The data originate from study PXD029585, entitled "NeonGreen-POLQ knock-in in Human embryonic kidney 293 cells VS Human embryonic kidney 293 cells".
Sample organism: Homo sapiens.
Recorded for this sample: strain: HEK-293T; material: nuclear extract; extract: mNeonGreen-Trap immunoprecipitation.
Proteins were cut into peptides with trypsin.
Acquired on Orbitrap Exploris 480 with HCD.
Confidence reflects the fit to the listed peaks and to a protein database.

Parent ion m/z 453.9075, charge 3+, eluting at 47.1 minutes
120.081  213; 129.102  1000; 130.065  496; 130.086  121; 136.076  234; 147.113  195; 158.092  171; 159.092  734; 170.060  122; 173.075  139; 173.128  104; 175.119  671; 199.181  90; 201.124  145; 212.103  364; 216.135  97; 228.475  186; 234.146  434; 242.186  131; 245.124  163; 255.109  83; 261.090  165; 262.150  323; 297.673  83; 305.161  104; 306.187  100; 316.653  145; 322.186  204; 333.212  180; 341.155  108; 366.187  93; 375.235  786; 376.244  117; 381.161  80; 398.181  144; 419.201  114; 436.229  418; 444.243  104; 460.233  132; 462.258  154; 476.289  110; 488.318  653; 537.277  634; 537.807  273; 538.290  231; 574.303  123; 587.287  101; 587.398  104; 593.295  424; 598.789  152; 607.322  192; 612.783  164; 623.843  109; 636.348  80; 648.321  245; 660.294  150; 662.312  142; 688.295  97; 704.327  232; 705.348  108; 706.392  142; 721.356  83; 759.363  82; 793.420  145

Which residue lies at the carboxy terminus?
That is lysine (K).

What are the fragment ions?
147.113 y1 | 234.146 y2 | 333.212 y3 | 462.258 y4 | 593.295 y5 | 721.356 y6 | 242.186 b2 | 129.102 y1-H2O | 130.086 y1-NH3 | 216.135 y2-H2O | 444.243 y4-H2O | 704.327 y6-NH3 | 598.789 b10-NH3++ | 398.181 PNW internal | 159.092 imm. W

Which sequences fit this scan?
1) KLPNWQMEVSK, confident, 99%

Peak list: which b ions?
b2.